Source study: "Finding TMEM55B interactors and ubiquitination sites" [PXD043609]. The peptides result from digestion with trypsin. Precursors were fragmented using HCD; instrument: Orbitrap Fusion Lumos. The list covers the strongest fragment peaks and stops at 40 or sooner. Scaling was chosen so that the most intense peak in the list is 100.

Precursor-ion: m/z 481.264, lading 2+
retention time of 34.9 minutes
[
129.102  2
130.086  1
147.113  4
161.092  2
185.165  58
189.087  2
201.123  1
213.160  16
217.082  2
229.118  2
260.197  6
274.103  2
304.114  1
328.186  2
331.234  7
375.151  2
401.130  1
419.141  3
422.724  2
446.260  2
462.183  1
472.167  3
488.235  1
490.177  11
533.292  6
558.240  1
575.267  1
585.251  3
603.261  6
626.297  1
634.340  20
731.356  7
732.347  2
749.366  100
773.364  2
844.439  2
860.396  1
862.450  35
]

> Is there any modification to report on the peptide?
No, none.

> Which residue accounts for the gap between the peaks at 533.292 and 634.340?
The spacing of 101.048 matches threonine (T), whose residue mass is 101.048.

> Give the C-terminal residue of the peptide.
K (lysine).

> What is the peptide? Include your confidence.
VLDTSDALK
Reliability: 99%

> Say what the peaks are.
129.102 -> y1-18, 130.086 -> y1-17, 147.113 -> y1, 161.092 -> int. TS-28, 185.165 -> a2, 189.087 -> int. TS, 201.123 -> int. LD-28, 213.160 -> b2, 217.082 -> int. DT, 229.118 -> int. LD, 260.197 -> y2, 274.103 -> int. SDA, 304.114 -> int. DTS, 328.186 -> b3, 331.234 -> y3, 375.151 -> int. TSDA, 419.141 -> int. DTSD, 422.724 -> y8-18^2+, 446.260 -> y4, 533.292 -> y5, 634.340 -> y6, 731.356 -> y7-18, 732.347 -> y7-17, 749.366 -> y7, 844.439 -> y8-18, 862.450 -> y8

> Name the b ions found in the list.
b2 and b3.

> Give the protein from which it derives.
Dual E2 ubiquitin-conjugating enzyme/E3 ubiquitin-protein ligase BIRC6 (BIRC6, Q9NR09), residues 3088 to 3096.